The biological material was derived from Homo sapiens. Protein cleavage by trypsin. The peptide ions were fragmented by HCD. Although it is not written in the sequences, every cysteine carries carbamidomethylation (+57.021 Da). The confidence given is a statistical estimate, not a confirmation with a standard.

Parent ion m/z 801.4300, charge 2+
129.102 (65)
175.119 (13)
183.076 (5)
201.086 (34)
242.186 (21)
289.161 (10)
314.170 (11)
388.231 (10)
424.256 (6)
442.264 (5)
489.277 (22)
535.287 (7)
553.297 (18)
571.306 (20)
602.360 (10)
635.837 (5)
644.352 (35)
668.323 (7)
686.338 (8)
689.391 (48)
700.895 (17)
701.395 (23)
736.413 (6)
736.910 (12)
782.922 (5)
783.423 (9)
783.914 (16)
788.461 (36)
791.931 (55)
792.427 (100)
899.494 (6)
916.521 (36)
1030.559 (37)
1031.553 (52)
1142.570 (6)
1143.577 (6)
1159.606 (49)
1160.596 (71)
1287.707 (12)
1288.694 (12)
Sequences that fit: {"EALKEN(+0.98)QVSLTVNR": 0.65, "EALKENQVSLTVNR selected as M+1": 0.30}
Taxon: Homo sapiens
What each peak is (first sequence):
y1	175.119
y2	289.161
y3	388.231
y4	489.277
y5	602.360
y6	689.391
y7	788.461
y8	916.521
y9	1031.553
y10	1160.596
y11	1288.694
y12^2	701.395
y13^2	736.910
b2	201.086
b3	314.170
b4	442.264
b5	571.306
b6	686.338
y8-NH3	899.494
y10-H2O	1142.570
y10-NH3	1143.577
y11-H2O^2	635.837
b2-H2O	183.076
b4-H2O	424.256
b5-H2O	553.297
b6-H2O	668.323
prec-H2O^2	792.427
LK internal	242.186